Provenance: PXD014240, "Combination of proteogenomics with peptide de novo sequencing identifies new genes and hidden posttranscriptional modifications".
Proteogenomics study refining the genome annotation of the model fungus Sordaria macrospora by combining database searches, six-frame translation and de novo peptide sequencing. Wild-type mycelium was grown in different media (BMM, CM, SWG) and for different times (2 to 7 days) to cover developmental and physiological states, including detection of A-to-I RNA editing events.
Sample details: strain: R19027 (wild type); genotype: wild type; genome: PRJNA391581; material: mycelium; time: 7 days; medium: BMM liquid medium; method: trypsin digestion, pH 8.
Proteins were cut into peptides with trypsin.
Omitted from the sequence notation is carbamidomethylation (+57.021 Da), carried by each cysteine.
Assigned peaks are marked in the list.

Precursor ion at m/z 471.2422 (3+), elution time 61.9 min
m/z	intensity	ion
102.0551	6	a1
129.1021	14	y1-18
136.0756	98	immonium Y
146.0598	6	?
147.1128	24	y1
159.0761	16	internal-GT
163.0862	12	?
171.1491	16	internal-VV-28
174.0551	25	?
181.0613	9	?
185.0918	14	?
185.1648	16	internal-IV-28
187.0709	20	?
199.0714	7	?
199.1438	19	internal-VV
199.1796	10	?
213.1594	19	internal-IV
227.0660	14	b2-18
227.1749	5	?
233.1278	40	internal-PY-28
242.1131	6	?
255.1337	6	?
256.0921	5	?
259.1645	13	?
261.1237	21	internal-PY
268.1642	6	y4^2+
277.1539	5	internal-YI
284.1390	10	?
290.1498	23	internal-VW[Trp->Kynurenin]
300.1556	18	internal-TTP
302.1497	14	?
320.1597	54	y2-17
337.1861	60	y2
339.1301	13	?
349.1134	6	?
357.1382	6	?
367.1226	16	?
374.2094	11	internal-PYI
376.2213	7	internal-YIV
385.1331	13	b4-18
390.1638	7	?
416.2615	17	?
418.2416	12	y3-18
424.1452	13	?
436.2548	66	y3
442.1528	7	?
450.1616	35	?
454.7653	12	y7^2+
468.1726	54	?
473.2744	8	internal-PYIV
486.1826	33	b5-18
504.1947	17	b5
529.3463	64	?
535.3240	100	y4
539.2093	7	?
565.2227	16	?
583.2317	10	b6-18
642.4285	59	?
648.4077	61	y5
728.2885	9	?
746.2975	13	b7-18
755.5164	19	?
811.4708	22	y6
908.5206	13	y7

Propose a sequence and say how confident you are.
  EDGTTPYIVVW[Trp->Kynurenin]K, probability 90%

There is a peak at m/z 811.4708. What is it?
Ion: y6. m/z: 811.4708. Corresponds to the last 6 residues (YIVVWK), charge 1+.